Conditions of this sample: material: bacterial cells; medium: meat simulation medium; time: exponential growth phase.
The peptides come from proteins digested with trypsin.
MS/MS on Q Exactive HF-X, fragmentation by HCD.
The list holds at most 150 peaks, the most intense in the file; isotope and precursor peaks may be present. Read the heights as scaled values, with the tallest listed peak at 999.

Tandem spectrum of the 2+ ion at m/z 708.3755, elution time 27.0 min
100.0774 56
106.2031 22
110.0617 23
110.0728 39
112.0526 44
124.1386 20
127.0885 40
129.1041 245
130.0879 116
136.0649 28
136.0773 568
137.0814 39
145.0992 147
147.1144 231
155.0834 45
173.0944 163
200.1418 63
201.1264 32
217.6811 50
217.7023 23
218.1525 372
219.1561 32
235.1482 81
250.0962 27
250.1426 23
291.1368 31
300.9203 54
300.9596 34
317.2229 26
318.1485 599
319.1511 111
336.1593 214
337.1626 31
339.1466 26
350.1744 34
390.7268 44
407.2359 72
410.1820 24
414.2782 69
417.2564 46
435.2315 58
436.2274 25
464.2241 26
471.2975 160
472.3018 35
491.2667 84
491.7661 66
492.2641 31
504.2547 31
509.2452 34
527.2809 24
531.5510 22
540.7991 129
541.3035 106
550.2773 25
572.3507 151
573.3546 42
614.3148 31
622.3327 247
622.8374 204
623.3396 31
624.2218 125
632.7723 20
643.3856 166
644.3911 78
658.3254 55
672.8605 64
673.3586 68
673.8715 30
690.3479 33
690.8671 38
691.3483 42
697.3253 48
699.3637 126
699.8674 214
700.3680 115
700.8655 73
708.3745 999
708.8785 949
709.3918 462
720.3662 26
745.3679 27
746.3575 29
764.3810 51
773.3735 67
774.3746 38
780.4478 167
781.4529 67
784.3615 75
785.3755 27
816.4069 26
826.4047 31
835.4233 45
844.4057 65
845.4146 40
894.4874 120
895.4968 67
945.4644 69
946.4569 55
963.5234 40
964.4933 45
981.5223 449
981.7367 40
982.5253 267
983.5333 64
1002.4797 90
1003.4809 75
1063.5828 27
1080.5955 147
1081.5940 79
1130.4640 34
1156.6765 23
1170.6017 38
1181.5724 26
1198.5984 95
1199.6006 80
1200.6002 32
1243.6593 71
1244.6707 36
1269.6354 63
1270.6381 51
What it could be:
  ATYVSNHATGPVAK	99%
Modifications: none
Elemental formula: C62H98N18O20
Precursor mass error: +11.3 ppm
Explained intensity: 83%
Cleavages seen: 13 of 13
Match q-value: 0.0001
Observed mass: 1414.736 Da
Explained peaks:
y1 147.1144
y2 218.1525
y3 317.2229
y4 414.2782
y5 471.2975
y6 572.3507
y7 643.3856
y8 780.4478
y8^2 390.7268
y9 894.4874
y10 981.5223
y10^2 491.2667
y11 1080.5955
y11^2 540.7991
y12 1243.6593
y12^2 622.3327
y13^2 672.8605
b2 173.0944
b3 336.1593
b4 435.2315
b7 773.3735
b8 844.4057
b9 945.4644
b10 1002.4797
b12 1198.5984
b13 1269.6354
y1-H2O 129.1041
y1-NH3 130.0879
y2-H2O 200.1418
y2-NH3 201.1264
y10-H2O 963.5234
y10-NH3 964.4933
b2-H2O 155.0834
b3-H2O 318.1485
b5-H2O 504.2547
b8-H2O 826.4047
b9-H2O^2 464.2241
b12-NH3 1181.5724
a2 145.0992
a4 407.2359
a7 745.3679
a8 816.4069
a12 1170.6017
precursor-H2O^2 699.3637
precursor-NH3^2 699.8674
precursor^2 708.3745
SNH internal 339.1466
YVS internal 350.1744
SNHA internal 410.1820
immonium H 110.0728
immonium Y 136.0773
immonium Y+i 137.0814
y2+i 219.1561
b3-H2O+i 319.1511
b3+i 337.1626
y5+i 472.3018
y10^2+i 491.7661
y10^2+2i 492.2641
y11^2+i 541.3035
y6+i 573.3546
y12^2+i 622.8374
y12^2+2i 623.3396
y7+i 644.3911
y13^2+i 673.3586
precursor-NH3^2+i 700.3680
precursor-NH3^2+2i 700.8655
precursor^2+i 708.8785
b7+i 774.3746
y8+i 781.4529
b8+i 845.4146
y9+i 895.4968
y10+i 982.5253
y10+2i 983.5333
b10+i 1003.4809
y11+i 1081.5940
b12+i 1199.6006
b12+2i 1200.6002
y12+i 1244.6707
b13+i 1270.6381